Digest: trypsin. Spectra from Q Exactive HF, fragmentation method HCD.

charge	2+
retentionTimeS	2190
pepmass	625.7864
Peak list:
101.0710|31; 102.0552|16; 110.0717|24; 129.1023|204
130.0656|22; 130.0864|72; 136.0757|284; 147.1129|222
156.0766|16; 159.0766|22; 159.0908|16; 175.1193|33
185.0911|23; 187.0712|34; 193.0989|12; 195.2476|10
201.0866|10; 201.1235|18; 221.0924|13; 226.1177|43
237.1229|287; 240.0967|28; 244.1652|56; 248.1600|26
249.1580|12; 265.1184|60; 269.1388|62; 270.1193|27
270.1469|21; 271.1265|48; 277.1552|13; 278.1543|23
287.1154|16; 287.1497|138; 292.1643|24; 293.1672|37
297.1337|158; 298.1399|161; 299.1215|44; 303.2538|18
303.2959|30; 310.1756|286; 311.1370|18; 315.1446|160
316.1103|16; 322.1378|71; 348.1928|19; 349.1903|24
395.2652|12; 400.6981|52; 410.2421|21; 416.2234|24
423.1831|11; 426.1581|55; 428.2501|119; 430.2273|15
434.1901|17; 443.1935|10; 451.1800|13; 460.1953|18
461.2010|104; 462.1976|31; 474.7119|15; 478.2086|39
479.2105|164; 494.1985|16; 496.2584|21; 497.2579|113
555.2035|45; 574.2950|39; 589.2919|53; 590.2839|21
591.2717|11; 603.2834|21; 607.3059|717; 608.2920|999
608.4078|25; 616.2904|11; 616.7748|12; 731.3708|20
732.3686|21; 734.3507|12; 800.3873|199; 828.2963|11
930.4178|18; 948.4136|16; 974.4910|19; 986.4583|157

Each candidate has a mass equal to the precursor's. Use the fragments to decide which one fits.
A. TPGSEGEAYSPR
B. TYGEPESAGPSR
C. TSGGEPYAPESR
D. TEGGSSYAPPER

Result: B, TYGEPESAGPSR.

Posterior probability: 99%
Peak identities: y1 175.1193, y4 416.2234, y6 574.2950, y8 800.3873, y8²⁺ 400.6981, y10 986.4583, b2 265.1184, b3 322.1378, b4 451.1800, a2 237.1229, parent-H2O²⁺ 616.7748, immonium E 102.0552, immonium Y 136.0757